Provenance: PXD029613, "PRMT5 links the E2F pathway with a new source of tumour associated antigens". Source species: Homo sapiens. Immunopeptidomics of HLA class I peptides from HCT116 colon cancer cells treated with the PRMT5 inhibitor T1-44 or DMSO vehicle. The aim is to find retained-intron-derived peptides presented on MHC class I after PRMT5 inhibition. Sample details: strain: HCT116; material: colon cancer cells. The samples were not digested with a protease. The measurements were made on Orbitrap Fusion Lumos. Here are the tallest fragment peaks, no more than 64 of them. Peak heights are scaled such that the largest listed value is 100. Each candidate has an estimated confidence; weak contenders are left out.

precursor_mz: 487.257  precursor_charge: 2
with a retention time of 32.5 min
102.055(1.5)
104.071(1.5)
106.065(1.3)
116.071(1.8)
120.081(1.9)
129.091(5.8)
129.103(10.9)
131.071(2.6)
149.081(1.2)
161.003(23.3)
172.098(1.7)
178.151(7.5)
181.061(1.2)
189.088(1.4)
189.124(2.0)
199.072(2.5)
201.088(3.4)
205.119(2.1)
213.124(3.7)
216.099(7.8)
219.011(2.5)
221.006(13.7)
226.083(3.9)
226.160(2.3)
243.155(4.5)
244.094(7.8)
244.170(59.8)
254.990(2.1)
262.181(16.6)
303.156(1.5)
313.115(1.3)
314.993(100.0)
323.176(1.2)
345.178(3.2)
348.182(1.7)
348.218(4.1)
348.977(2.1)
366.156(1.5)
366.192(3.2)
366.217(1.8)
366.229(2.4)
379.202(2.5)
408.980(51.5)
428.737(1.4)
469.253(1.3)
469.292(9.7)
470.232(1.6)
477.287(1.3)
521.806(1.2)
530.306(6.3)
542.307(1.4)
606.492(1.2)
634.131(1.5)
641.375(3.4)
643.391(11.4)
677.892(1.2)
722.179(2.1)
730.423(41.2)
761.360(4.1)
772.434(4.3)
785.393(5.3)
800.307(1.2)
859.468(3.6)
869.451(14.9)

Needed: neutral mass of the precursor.
M = (m/z − 1.00728) × 2 = 972.499 Da.

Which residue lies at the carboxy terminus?
The residue is alanine (A).

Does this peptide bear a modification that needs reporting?
None to report.

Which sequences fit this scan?
1. NESLNRAVA	0.95

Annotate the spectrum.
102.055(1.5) imm E
104.071(1.5) ?
106.065(1.3) ?
116.071(1.8) ?
120.081(1.9) ?
129.091(5.8) ?
129.103(10.9) ?
131.071(2.6) ?
149.081(1.2) ?
161.003(23.3) ?
172.098(1.7) ?
178.151(7.5) ?
181.061(1.2) ?
189.088(1.4) ?
189.124(2.0) y2+
199.072(2.5) ?
201.088(3.4) ?
205.119(2.1) ?
213.124(3.7) ?
216.099(7.8) a2+
219.011(2.5) ?
221.006(13.7) ?
226.083(3.9) b2-H2O+
226.160(2.3) ?
243.155(4.5) ?
244.094(7.8) b2+
244.170(59.8) ?
254.990(2.1) ?
262.181(16.6) ?
303.156(1.5) ?
313.115(1.3) b3-H2O+
314.993(100.0) ?
323.176(1.2) ?
345.178(3.2) ?
348.182(1.7) ?
348.218(4.1) ?
348.977(2.1) ?
366.156(1.5) ?
366.192(3.2) ?
366.217(1.8) ?
366.229(2.4) ?
379.202(2.5) ?
408.980(51.5) ?
428.737(1.4) ?
469.253(1.3) ?
469.292(9.7) ?
470.232(1.6) ?
477.287(1.3) ?
521.806(1.2) ?
530.306(6.3) y5+
542.307(1.4) ?
606.492(1.2) ?
634.131(1.5) ?
641.375(3.4) ?
643.391(11.4) y6+
677.892(1.2) ?
722.179(2.1) ?
730.423(41.2) y7+
761.360(4.1) ?
772.434(4.3) ?
785.393(5.3) b7+
800.307(1.2) ?
859.468(3.6) y8+
869.451(14.9) ?

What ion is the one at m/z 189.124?
m/z 189.124: y2+, the last 2 residues (VA), charge 1+.

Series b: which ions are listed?
b2 and b7.

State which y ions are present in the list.
y2, y5, y6, y7 and y8.